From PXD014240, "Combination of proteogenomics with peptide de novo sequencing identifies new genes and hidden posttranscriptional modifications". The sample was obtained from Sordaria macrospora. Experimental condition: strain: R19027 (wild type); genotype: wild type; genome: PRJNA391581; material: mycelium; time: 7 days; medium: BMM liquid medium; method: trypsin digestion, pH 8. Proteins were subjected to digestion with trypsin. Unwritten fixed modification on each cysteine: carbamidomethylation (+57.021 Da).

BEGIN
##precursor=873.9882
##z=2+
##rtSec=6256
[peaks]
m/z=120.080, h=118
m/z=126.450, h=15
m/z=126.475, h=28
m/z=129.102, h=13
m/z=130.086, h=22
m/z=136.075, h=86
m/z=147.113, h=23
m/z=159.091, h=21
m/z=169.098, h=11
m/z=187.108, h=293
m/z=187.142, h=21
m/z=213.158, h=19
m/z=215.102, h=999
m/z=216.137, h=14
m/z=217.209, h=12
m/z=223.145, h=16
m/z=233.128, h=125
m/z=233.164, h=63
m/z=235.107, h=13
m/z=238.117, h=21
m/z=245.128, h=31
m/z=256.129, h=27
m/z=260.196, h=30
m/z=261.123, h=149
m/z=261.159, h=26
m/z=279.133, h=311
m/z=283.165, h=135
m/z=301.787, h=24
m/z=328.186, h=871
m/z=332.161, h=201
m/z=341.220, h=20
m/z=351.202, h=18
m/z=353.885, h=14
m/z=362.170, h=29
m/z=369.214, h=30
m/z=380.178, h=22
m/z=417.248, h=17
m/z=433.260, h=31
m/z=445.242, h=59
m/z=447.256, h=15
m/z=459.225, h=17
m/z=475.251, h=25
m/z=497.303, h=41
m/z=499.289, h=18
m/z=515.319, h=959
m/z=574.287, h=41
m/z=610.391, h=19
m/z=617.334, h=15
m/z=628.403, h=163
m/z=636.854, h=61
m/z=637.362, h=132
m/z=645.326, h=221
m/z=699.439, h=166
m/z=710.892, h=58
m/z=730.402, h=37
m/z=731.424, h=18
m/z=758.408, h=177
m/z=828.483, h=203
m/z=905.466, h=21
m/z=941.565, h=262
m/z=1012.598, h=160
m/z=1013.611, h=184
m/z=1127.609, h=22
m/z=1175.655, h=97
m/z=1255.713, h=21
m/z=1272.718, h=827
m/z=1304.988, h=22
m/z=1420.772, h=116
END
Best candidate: DVLFPYALEALPGTLK (high, 99%)
PTMs: none
Precursor mass error: +0.8 ppm
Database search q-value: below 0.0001
Organism: Sordaria macrospora
Precursor neutral mass: 1745.962 Da
Order taken from the database: D1-V2, P12-T14
Fragment matches: {"120.080": "imm(F)", "129.102": "y1-18", "130.086": "y1-17", "136.075": "imm(Y)", "147.113": "y1", "187.108": "a2", "213.158": "int VL", "215.102": "b2", "233.128": "int PY-28", "233.164": "int LF-28", "235.107": "int YA", "238.117": "int PGT-18", "245.128": "int FP", "256.129": "int PGT", "260.196": "y2", "261.123": "int PY", "261.159": "int LF", "328.186": "b3", "332.161": "int PYA", "369.214": "int LPGT", "445.242": "int PYAL", "475.251": "b4", "497.303": "y5-18", "515.319": "y5", "574.287": "int PYALE", "610.391": "y6-18", "628.403": "y6", "645.326": "int PYALEA", "699.439": "y7", "828.483": "y8", "941.565": "y9", "1012.598": "y10", "1175.655": "y11", "1272.718": "y12"}